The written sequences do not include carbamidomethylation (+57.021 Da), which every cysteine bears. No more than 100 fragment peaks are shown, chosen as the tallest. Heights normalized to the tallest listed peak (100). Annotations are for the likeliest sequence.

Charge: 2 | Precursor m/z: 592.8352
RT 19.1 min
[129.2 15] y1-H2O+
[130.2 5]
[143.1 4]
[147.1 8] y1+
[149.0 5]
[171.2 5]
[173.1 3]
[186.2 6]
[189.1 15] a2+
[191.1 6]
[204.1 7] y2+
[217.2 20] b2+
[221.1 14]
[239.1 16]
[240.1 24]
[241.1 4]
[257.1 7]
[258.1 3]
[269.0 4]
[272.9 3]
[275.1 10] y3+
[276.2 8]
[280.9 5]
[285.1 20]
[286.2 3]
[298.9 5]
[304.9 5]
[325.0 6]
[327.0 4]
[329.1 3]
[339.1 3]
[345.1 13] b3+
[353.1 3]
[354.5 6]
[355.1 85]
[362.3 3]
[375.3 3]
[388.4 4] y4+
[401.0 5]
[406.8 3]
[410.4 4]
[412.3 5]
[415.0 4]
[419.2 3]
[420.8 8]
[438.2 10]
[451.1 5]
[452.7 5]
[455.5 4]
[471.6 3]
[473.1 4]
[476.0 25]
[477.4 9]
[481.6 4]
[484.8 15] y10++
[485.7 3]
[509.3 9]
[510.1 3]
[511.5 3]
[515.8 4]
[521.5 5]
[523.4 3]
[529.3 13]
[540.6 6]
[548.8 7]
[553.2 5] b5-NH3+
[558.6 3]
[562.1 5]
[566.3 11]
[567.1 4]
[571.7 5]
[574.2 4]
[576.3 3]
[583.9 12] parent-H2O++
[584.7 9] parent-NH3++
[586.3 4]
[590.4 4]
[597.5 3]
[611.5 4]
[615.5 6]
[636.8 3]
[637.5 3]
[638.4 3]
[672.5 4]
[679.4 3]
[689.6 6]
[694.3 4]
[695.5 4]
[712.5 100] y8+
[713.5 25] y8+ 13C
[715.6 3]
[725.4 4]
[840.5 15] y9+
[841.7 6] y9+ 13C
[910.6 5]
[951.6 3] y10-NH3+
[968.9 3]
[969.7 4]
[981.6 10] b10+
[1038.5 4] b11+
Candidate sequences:
  SEQKPGGLLAGK - 99%
Elemental formula: C51H89N15O17
Calculated mass: 1183.6561 Da
Error: -0.2 ppm
Matched intensity: 36%
Bonds covered: 7 of 11
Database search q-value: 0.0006
Protein: Enoyl-[acyl-carrier-protein] reductase [NADH] (Mchl_4661, B7KQ42)
Order taken from the database: S1-E2, P5-L8

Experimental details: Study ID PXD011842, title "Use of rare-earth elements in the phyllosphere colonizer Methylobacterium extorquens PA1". Taxonomy: Methylorubrum extorquens PA1. Conditions of this sample: strain: PA1; material: bacterial cells. The digesting enzyme was trypsin. Fragmentation: HCD; instrument: Orbitrap Fusion. Fragment m/z values are accurate only to about 0.5.